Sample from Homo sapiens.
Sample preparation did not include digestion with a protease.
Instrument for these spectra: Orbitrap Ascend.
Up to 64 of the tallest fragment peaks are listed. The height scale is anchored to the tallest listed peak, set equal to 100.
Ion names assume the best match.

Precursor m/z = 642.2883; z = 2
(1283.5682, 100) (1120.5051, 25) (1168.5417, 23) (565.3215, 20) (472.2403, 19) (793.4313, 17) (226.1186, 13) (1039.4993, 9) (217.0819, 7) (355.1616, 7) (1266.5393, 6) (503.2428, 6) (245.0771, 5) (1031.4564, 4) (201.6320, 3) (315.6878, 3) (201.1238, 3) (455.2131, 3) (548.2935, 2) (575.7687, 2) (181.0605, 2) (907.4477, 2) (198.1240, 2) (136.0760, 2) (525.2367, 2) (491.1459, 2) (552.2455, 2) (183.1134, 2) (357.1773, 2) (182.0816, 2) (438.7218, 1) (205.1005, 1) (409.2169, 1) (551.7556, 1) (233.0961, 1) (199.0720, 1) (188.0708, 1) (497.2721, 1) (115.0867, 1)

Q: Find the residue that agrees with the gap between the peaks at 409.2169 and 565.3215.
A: Observed difference: 156.1046. Matching residue: arginine (R). Residue mass: 156.1011.

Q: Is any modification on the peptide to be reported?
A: Negative.

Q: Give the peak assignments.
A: 182.0816 y(1), 409.2169 y(3), 565.3215 y(4), 793.4313 y(6), 1039.4993 y(8), 1168.5417 y(9), 245.0771 b(2), 491.1459 b(4), 1031.4564 b(8), 551.7556 b(9)^2+, 548.2935 y(4)-NH3, 575.7687 y(9)-H2O^2+, 217.0819 a(2), 1283.5682 p, 136.0760 immonium Y

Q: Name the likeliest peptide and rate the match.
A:
#1 DEMDLDRRAY 0.99

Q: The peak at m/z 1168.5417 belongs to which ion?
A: The ion at m/z 1168.5417 is y(9), corresponding to the last 9 residues (EMDLDRRAY), charge 1+.

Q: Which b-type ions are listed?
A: b2, b4, b8 and b9.

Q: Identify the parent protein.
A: Adenine DNA glycosylase (MUTYH, Q9UIF7), residues 116 to 125.

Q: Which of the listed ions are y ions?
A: y1, y3, y4, y6, y8 and y9.